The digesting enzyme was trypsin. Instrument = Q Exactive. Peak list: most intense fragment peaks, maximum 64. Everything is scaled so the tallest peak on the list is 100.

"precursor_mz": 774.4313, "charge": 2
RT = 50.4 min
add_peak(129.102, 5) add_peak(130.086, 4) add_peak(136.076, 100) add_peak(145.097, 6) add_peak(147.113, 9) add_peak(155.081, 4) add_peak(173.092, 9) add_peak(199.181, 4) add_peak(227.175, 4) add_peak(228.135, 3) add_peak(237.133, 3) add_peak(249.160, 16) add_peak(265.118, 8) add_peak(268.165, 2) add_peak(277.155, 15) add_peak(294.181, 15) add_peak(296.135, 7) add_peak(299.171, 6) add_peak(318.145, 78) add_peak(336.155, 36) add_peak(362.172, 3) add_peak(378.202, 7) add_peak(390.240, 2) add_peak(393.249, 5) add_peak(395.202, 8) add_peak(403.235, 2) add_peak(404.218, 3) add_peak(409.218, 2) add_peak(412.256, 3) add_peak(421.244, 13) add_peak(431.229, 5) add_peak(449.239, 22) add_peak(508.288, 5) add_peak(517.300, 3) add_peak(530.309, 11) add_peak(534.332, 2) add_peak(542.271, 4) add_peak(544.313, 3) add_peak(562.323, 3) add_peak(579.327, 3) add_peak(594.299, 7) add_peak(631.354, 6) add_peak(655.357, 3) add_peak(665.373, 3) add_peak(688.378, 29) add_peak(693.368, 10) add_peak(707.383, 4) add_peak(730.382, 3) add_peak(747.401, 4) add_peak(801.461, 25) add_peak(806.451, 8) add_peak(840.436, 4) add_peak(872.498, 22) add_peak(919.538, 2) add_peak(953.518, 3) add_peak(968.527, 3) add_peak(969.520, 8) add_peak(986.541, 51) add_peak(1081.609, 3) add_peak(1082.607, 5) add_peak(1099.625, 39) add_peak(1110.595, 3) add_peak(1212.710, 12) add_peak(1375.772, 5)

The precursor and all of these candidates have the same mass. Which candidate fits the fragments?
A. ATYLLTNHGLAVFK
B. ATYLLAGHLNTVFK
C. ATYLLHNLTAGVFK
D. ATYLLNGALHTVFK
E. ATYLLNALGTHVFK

Option E: ATYLLNALGTHVFK.

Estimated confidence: 99%
What each peak is: {"y1 +K": 147.113, "y2 +F": 294.181, "y3 +V": 393.249, "y4 +H": 530.309, "y5 +T": 631.354, "y6 +G": 688.378, "y7 +L": 801.461, "y8 +A": 872.498, "y9 +N": 986.541, "y10 +L": 1099.625, "y11 +L": 1212.710, "y12 +Y": 1375.772, "b2 +AT": 173.092, "b3 +Y": 336.155, "b4 +L": 449.239, "b5 +L": 562.323, "b7 +NA": 747.401, "y1-H2O": 129.102, "y1-NH3": 130.086, "y2-NH3": 277.155, "y9-H2O": 968.527, "y9-NH3": 969.520, "y10-H2O": 1081.609, "y10-NH3": 1082.607, "b2-H2O": 155.081, "b3-H2O": 318.145, "b4-H2O": 431.229, "b5-H2O": 544.313, "b7-NH3": 730.382, "a2": 145.097, "a4": 421.244, "a5": 534.332, "int(LL-CO)": 199.181, "int(LL)": 227.175, "int(LN)": 228.135, "int(HV)": 237.133, "int(TY)": 265.118, "int(GTH)": 296.135, "int(LNA)": 299.171, "int(TYL)": 378.202, "int(YLL)": 390.240, "int(GTHV)": 395.202, "int(LGTH)": 409.218, "int(LLNA)": 412.256, "immonium Y": 136.076}